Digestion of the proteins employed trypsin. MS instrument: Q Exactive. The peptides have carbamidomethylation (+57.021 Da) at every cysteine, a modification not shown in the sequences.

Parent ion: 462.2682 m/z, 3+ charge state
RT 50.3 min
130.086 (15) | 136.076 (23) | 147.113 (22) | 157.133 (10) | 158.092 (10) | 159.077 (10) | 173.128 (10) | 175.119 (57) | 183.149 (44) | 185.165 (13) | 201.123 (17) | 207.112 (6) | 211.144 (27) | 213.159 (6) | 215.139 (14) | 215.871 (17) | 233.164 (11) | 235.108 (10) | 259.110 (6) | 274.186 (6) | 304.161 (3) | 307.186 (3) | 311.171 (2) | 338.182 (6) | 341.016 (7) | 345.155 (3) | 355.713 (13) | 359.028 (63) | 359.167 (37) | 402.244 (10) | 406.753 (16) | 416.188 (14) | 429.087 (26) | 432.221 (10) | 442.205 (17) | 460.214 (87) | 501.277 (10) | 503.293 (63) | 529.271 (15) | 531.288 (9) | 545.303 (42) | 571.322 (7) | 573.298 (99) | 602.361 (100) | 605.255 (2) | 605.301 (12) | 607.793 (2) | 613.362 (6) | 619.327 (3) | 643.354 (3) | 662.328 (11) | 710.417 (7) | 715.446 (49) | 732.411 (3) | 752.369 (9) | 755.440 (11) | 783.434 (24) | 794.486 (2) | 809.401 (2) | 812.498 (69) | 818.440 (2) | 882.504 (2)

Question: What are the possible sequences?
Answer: RSDTIPLVTQVR
Assignment confidence: high, 99%

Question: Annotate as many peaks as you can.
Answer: 175.119: y(1) | 274.186: y(2) | 402.244: y(3) | 503.293: y(4) | 602.361: y(5) | 715.446: y(6) | 812.498: y(7) | 406.753: y(7)++ | 359.167: b(3) | 460.214: b(4) | 573.298: b(5) | 783.434: b(7) | 882.504: b(8) | 158.092: y(1)-NH3 | 794.486: y(7)-H2O | 442.205: b(4)-H2O | 432.221: a(4) | 545.303: a(5) | 755.440: a(7) | 173.128: int(VT-CO) | 183.149: int(IP-CO) | 185.165: int(LV-CO) | 201.123: int(VT) | 211.144: int(IP) | 213.159: int(LV) | 215.139: int(TI)

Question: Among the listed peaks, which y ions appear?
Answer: y1, y2, y3, y4, y5, y6 and y7.